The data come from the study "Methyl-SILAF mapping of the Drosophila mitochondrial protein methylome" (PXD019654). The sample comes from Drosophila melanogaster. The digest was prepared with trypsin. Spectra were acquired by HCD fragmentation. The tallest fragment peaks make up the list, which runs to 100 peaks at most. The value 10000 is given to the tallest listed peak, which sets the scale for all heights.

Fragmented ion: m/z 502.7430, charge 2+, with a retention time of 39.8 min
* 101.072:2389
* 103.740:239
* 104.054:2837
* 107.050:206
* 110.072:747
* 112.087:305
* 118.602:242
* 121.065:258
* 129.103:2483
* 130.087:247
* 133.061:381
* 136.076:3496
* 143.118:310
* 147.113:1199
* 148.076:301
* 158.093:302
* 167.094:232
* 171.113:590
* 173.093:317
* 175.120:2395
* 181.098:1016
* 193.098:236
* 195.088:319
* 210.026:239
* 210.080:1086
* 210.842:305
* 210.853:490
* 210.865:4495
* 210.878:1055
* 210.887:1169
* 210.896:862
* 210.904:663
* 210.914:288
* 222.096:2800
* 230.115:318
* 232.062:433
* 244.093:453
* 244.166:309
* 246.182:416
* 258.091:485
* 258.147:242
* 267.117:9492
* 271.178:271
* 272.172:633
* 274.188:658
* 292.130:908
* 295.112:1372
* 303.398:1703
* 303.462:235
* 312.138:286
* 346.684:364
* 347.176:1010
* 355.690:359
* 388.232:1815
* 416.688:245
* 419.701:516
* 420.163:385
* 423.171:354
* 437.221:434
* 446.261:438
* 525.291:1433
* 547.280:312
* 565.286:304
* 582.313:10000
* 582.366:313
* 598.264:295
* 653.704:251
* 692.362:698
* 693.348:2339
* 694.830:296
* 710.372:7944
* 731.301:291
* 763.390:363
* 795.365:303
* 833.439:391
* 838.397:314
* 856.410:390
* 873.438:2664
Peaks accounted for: 175.12 y1, 274.19 y2, 388.23 y3, 525.29 y4, 582.31 y5, 710.37 y6, 355.69 y6 2+, 873.44 y7, 437.22 y7 2+, 295.11 b2, 423.17 b3, 731.30 b6, 158.09 y1-NH3, 565.29 y5-NH3, 693.35 y6-NH3, 347.18 y6-NH3 2+, 856.41 y7-NH3, 267.12 a2, 167.09 internal-GH-CO, 195.09 internal-GH, 292.13 internal-YQ, 101.07 Imm-Q, 104.05 Imm-M, 110.07 Imm-H, 112.09 Imm-R-NH3, 136.08 Imm-Y
Likeliest peptide: MYQGHNVR 99%
Modified residues: none
Chemical formula: C42H65N15O12S
Intensity explained: 63%
Cleavages seen: 7 of 7
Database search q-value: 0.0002
Protein match: Probable 2-oxoadipate dehydrogenase complex component E1 homolog (Oadh, Q9VA02)
Position in protein: 584-591
Taxon: Drosophila melanogaster
Observed mass: 1003.471 Da
Order taken from the database: none